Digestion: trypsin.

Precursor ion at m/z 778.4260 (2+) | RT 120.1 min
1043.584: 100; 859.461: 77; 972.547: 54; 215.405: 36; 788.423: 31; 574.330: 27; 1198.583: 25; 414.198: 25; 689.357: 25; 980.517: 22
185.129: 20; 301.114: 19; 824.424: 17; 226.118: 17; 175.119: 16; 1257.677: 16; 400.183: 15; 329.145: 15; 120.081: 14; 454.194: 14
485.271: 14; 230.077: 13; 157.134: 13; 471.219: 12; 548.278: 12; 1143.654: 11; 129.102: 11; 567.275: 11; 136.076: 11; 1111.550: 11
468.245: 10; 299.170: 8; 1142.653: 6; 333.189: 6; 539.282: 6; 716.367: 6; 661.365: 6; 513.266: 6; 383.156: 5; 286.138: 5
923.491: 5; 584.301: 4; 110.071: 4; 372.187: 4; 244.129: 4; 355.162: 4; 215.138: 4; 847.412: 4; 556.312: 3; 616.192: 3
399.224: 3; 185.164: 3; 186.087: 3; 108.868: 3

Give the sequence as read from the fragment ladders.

The neutral mass is 1554.837 Da for the 2+ precursor at m/z 778.4260.

Starting from water plus a proton (19.018), the y series reads from the C-terminus:
y1 175.119: +156.101 = R
y3 333.189: +158.070 = a gap that could be A + S, or G + T
y5 574.330: +241.141 = a gap that could be L/I + Q
y6 689.357: +115.027 = D
y7 788.423: +99.066 = V
y8 859.461: +71.038 = A
y9 972.547: +113.086 = L/I
y10 1043.584: +71.037 = A
y11 1142.653: +99.069 = V
y12 1257.677: +115.024 = D
What remains between the final y ion and the whole peptide (MH+)? 298.17 = an unread stretch

The b ladder begins at 1.007 (a proton) and is read from the N-terminus:
b2 185.129: +184.122 = a gap that could be A + L/I
b3 299.170: +114.041 = N
b4 414.198: +115.028 = D
b5 513.266: +99.068 = V
b6 584.301: +71.035 = A

The steps fix (184.122 Da)NDVALAVD(241.141 Da)(158.070 Da)R, where a mass stands for residues that they leave open. Leu and Ile weigh the same, so both are written L.

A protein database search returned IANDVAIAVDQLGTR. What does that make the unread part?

Gap 184.122 -> IA (184.121)
Gap 241.141 -> QL (241.143)
Gap 158.070 -> GT (158.069)
Whole peptide: calculated 1554.837 Da, measured 1554.837.

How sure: high
Ions assigned:
a2: 157.134
y1: 175.119
b2: 185.129
internal-AN: 186.087
internal-ND: 230.077
internal-DVA: 286.138
b3: 299.170
internal-AND: 301.114
internal-NDV: 329.145
y3: 333.189
internal-DVAI: 399.224
internal-ANDV: 400.183
b4: 414.198
a5: 485.271
b5: 513.266
a6: 556.312
b6-NH3: 567.275
y5: 574.330
b6: 584.301
y6: 689.357
y7: 788.423
y8: 859.461
y9: 972.547
y10: 1043.584
y11: 1142.653
y12: 1257.677